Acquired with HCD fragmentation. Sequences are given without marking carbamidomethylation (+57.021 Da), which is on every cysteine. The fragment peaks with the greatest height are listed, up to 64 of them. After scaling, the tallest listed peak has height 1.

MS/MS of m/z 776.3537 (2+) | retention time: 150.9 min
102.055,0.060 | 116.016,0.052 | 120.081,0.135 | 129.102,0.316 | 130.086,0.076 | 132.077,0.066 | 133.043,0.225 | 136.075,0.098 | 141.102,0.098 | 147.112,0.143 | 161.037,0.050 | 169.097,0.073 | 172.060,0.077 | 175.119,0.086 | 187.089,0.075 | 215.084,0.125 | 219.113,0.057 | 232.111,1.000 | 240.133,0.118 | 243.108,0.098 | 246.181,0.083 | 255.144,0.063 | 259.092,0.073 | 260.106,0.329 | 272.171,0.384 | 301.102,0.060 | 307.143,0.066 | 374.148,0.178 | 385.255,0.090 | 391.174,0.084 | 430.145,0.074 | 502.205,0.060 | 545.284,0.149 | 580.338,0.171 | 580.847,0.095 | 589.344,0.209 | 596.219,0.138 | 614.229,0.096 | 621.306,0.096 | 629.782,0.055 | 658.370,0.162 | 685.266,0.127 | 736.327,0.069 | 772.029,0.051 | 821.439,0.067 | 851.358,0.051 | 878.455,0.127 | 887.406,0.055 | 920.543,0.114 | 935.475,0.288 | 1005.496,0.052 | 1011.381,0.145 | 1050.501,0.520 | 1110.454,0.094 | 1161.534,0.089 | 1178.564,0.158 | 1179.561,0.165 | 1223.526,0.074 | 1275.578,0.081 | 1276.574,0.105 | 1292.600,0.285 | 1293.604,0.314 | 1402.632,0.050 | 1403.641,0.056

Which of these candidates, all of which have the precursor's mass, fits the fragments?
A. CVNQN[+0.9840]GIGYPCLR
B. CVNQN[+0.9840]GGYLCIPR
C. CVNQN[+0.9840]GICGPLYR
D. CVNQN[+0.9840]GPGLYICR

Answer: B (CVNQN[+0.9840]GGYLCIPR).

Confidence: 0.99
Labelled peaks: a2 at 232.11; y9 at 1050.50; y2 at 272.17; b2 at 260.11; y11 iso1 at 1293.60; y8 at 935.48; y11 at 1292.60; a1 at 133.04; b3 at 374.15; y10 iso1 at 1179.56; y5 at 658.37; y10 at 1178.56; y4 at 545.28; y7 at 878.46; y11-17 iso1 at 1276.57; internal NQ at 243.11; Y immonium at 136.08; y3 at 385.26; y10-17 at 1161.53; y1 at 175.12; y11-17 at 1275.58; y6 at 821.44; y2-17 at 255.14; b4 at 502.21